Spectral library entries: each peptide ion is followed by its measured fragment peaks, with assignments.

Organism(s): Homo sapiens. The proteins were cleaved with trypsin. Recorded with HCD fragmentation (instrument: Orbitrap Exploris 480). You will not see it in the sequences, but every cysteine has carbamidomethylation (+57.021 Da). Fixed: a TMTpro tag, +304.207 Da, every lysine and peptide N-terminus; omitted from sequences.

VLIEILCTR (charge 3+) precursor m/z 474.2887
110.071(6)
112.051(2)
112.087(2) (imm. R-NH3)
113.071(3)
120.081(7)
136.062(2)
136.076(3)
141.066(4)
157.133(7)
158.092(10) (y1-NH3)
167.118(2)
175.119(15) (y1)
183.076(4)
186.087(3)
197.128(20)
199.180(5) (internal LI-CO)
212.647(2)
215.139(9) (internal IE-CO)
227.175(3) (internal LI)
228.134(3)
230.170(9)
234.090(2) (internal CT-CO)
243.134(5) (internal IE)
248.194(2)
254.150(6)
259.140(5) (y2-NH3)
262.086(3) (internal CT)
268.166(6)
274.122(2) (internal LC)
276.167(8) (y2)
304.230(2)
305.214(21) (tag ion)
310.151(2)
376.288(17) (a1)
401.160(2)
403.279(3)
404.283(63) (b1)
409.759(2)
418.299(4)
419.171(8) (y3-NH3)
424.288(16)
436.197(27) (y3)
451.280(2)
452.283(100)
489.372(4) (a2)
516.363(3)
517.367(66) (b2)
532.255(3) (y4-NH3)
537.371(5)
549.281(35) (y4)
565.367(39)
602.456(3) (a3)
630.451(18) (b3)
634.389(2)
651.415(9)
661.385(3)
662.365(22) (y5)
679.410(50)
722.451(4)
750.446(8)
759.494(15) (b4)
773.396(6) (y6-H2O)
791.407(18) (y6)
904.491(3) (y7)
Estimated probability: 99%